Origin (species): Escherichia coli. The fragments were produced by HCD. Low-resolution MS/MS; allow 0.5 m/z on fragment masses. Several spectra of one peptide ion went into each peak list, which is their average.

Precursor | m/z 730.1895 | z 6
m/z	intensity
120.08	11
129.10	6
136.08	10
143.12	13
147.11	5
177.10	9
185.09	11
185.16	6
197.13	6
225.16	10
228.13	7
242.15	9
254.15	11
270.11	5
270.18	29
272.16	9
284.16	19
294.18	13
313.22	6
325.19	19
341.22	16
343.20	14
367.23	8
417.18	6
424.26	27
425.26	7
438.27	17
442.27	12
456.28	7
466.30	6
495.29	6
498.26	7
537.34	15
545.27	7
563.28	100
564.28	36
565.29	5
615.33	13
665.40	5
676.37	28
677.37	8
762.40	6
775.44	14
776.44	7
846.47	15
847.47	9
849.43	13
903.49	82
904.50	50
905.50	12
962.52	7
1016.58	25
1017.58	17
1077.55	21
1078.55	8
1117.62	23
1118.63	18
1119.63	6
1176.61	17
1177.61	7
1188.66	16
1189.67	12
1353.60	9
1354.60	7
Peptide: VIEAN(deam)TYLSGVGFESGGLAAAHAVHN(deam)GLTAIPDAHHYYHGEK (confidence 60%)
Assigned peaks:
120.08  imm F
129.10  y1-H2O
136.08  imm Y
147.11  y1
185.09  a2
615.33  y5-H2O
775.44  b7-NH3
776.44  b7-NH3+i
962.52  y17^2
1353.60  y11
1354.60  y11+i